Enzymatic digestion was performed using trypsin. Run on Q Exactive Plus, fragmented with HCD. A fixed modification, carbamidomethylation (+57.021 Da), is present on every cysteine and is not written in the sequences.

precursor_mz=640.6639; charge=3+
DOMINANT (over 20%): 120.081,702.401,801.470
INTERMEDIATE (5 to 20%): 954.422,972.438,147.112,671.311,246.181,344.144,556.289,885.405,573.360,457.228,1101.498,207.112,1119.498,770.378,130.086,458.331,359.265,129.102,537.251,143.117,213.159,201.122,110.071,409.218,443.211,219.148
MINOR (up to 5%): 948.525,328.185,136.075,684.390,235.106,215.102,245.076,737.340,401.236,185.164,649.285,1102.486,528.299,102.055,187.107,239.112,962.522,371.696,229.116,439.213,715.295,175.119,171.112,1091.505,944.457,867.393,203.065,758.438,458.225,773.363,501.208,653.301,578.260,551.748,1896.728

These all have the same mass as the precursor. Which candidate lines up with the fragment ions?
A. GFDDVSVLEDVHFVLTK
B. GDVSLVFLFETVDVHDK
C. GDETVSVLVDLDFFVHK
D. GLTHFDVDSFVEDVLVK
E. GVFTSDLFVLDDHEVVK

D fits best.

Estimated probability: 0.99
Peak labels: Imm-E at 102.055 | Imm-H at 110.071 | Imm-F at 120.081 | y1-H2O at 129.102 | y1-NH3 at 130.086 | a2 at 143.117 | y1 at 147.112 | b2 at 171.112 | internal-VL-CO at 185.164 | internal-DV-CO at 187.107 | internal-VE-CO at 201.122 | internal-DS at 203.065 | internal-SF-CO at 207.112 | internal-VL at 213.159 | internal-DV at 215.102 | internal-VE at 229.116 | internal-SF at 235.106 | internal-TH at 239.112 | internal-ED at 245.076 | y2 at 246.181 | internal-DVL at 328.185 | internal-VED at 344.144 | y3 at 359.265 | y7 2+ at 401.236 | b4 at 409.218 | b8 2+ at 443.211 | internal-EDVL at 457.228 | y4 at 458.331 | internal-THFD at 501.208 | b5 at 556.289 | y5 at 573.360 | b6-H2O at 653.301 | b6 at 671.311 | y6-H2O at 684.390 | y6 at 702.401 | b7 at 770.378 | y7 at 801.470 | b8-H2O at 867.393 | b8 at 885.405 | y8 at 948.525 | b9-H2O at 954.422 | b9 at 972.438 | a10 at 1091.505 | b10-H2O at 1101.498 | b10 at 1119.498